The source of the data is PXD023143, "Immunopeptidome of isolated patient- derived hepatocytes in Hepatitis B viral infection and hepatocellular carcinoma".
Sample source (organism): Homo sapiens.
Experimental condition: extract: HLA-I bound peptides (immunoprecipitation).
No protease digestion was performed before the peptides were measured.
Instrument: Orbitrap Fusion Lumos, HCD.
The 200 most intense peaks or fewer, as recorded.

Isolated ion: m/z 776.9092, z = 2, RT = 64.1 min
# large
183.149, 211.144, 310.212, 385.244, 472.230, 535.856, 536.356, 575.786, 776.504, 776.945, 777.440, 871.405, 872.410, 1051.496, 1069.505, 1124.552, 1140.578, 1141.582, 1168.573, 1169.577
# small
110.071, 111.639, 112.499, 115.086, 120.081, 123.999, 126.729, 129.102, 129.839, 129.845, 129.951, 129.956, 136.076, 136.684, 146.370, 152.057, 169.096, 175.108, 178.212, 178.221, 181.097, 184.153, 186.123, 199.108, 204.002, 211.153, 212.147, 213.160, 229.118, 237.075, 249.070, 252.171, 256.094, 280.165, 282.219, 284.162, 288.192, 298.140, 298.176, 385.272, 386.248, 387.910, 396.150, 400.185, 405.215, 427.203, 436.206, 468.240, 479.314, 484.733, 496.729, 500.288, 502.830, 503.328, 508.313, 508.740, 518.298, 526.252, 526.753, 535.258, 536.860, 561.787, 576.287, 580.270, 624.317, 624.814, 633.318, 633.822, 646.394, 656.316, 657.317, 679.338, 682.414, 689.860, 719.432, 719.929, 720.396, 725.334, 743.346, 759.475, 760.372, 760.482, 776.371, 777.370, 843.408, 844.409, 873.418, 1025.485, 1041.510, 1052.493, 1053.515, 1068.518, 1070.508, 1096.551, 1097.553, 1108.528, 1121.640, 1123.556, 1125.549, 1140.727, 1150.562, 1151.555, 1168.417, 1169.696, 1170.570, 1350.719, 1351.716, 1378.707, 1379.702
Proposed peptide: RWEPSSQPTVPIVG [firm]
Modified residues: none | Formula: C70H109N19O21 | Precursor mass error: -0.4 ppm | Bonds covered: 9 of 13 | Protein: Putative HLA class I histocompatibility antigen, alpha chain H (HLA-H, P01893) | Species: Homo sapiens | Precursor neutral mass: 1551.804 Da
Fragment ions: 175.108 y2; 181.097 PT-H2O internal; 183.149 PI-CO internal; 184.153 PI-CO internal 13C; 199.108 PT internal; 211.144 PI internal; 212.147 PI internal 13C; 213.160 IV internal; 280.165 PTV-H2O internal; 288.192 y3; 298.176 PTV internal; 310.212 VPI internal; 385.244 y4; 386.248 y4 13C; 400.185 PSSQ internal; 427.203 b7-H2O^2+; 436.206 b7^2+; 472.230 b3; 484.733 b8^2+; 508.313 PTVPI internal; 526.252 b9-H2O^2+; 526.753 b9-H2O^2+ 13C; 535.258 b9^2+; 575.786 b10-H2O^2+; 576.287 b10-H2O^2+ 13C; 624.317 b11-H2O^2+; 624.814 b11-H2O^2+ 13C; 633.318 b11^2+; 633.822 b11^2+ 13C; 656.316 b5; 657.317 b5 13C; 682.414 y7; 689.860 b12^2+; 725.334 b6-H2O; 743.346 b6; 843.408 a7; 844.409 a7 13C; 871.405 b7; 872.410 b7 13C; 873.418 b7 13C2; 1041.510 a9; 1051.496 b9-H2O; 1052.493 b9-H2O 13C; 1069.505 b9; 1070.508 b9 13C; 1140.578 a10; 1141.582 a10 13C; 1150.562 b10-H2O; 1151.555 b10-NH3; 1168.573 b10; 1169.577 b10 13C; 1170.570 b10 13C2; 1350.719 a12; 1351.716 a12 13C; 1378.707 b12; 1379.702 b12 13C